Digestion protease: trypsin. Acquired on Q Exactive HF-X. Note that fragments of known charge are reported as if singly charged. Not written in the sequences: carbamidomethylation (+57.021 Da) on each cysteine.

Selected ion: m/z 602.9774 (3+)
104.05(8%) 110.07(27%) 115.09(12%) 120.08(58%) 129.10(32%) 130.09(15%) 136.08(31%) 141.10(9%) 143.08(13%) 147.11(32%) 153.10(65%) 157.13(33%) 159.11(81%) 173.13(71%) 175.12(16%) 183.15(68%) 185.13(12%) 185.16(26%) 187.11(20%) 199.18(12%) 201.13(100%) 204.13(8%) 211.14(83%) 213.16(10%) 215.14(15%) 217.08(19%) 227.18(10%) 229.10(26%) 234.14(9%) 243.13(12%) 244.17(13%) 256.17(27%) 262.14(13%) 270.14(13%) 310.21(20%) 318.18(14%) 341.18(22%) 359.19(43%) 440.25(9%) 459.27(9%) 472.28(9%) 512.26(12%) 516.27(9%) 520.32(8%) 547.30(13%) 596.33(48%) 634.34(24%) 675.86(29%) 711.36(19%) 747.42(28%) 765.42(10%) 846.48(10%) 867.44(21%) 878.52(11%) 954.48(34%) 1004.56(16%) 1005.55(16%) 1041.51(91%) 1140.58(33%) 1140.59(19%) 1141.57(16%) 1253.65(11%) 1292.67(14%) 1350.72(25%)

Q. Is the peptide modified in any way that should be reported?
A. None to report.

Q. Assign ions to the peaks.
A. y1+ +R 175.12, y4+ +GNL 459.27, y5+ +H 596.33, y6+ +D 711.36, y8+ +GV 867.44, y9+ +S 954.48, y10+ +S 1041.51, y11+ +V 1140.58, y12+ +L 1253.65, y13+ +P 1350.72, y13++ 675.86, a2+ 201.13, int. PLV 310.21, immonium M 104.05, immonium H 110.07

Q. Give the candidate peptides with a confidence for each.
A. DIPMPLVSSGVDHGNLR, 99%

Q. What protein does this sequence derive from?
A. Elongator complex protein 3 (Elp3, D4ACM1), residues 375 to 391; the same sequence is also encoded elsewhere (other genes: 1).